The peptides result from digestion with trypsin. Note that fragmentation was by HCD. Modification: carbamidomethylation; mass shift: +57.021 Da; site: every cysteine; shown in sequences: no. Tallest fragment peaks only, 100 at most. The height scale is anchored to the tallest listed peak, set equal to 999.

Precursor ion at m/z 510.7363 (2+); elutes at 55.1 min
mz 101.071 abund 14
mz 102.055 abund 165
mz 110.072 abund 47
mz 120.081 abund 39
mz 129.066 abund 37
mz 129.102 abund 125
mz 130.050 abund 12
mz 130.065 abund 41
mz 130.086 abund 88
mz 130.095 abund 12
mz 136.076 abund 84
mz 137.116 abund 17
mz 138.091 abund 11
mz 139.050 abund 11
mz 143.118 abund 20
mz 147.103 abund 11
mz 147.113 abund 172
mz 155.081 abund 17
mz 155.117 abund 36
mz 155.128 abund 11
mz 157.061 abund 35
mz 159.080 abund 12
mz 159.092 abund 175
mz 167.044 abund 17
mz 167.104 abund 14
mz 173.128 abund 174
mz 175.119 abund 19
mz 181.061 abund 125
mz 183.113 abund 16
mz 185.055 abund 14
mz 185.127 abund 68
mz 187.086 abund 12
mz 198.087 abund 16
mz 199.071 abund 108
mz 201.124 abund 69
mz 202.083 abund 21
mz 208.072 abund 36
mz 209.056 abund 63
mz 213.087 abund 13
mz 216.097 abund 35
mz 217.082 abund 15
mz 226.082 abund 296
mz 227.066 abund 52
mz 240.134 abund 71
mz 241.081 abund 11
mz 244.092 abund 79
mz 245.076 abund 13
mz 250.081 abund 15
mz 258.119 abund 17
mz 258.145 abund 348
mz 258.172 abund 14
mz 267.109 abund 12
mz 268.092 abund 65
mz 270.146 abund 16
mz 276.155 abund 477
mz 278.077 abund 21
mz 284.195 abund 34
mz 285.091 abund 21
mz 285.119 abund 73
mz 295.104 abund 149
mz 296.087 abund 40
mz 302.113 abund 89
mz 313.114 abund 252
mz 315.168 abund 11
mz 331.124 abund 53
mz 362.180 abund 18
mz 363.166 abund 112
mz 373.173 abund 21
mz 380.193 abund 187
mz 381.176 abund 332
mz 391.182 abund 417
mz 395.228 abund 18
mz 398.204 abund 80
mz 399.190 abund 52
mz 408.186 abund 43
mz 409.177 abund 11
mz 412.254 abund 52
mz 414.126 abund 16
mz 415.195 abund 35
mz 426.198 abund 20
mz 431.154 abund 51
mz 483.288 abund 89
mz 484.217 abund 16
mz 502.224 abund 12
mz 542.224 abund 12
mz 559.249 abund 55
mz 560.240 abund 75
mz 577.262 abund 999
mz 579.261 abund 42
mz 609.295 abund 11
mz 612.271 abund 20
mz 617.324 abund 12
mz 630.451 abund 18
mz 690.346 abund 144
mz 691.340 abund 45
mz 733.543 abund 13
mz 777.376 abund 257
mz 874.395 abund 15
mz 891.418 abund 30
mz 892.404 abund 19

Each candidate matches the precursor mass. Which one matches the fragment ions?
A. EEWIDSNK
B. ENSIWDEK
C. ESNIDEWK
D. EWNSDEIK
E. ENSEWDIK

B
For the b and y ions, the match counts are 2 for A, 9 for B, 6 for C, 2 for D and 6 for E.

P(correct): 0.99
Annotation: {"102.06": "a1", "129.10": "y1-H2O", "130.09": "y1-NH3", "147.11": "y1", "159.09": "imm W", "173.13": "int(SI-CO)", "183.11": "int(SI-H2O)", "201.12": "int(SI)", "202.08": "int(NS)", "216.10": "a2", "217.08": "int(DE-CO)", "226.08": "b2-H2O", "227.07": "b2-NH3", "244.09": "b2", "245.08": "int(DE)", "258.15": "y2-H2O", "276.16": "y2", "302.11": "int(WD)", "313.11": "b3-H2O", "315.17": "int(NSI)", "331.12": "b3", "373.17": "y3-H2O", "391.18": "y3", "415.20": "int(IWD)", "426.20": "b4-H2O", "431.15": "int(WDE)", "502.22": "prec-NH3++", "559.25": "y4-H2O", "560.24": "y4-NH3", "577.26": "y4", "690.35": "y5", "777.38": "y6", "874.40": "y7-NH3", "891.42": "y7"}